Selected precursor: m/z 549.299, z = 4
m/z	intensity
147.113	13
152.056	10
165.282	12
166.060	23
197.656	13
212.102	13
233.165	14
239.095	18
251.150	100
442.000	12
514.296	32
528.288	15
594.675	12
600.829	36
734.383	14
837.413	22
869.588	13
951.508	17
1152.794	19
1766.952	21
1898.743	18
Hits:
#1 LHPDRPQISVGFIGYPNVGK (prob. 90%)
Molecular formula: C101H156N28O27; Share of listed intensity explained: 47%; Cleavages seen: 5 of 19; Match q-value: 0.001; Observed mass: 2193.167 Da
Ions assigned:
ion	m/z
y1	147.11
PN internal	212.10
b2	251.15
y5	514.30
b11^2+	600.83
y7	734.38

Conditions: The sample material stems from Caenorhabditis elegans. Sample details: material: whole worm lysate, RNA bait pulldown; time: gravid adult; medium: NGM plates with E. coli HB101. The enzyme used for digestion was trypsin. The experiment used Q Exactive as its mass spectrometer. The peak lists were processed by MaxQuant, which moves fragments of known charge to their 1+ m/z.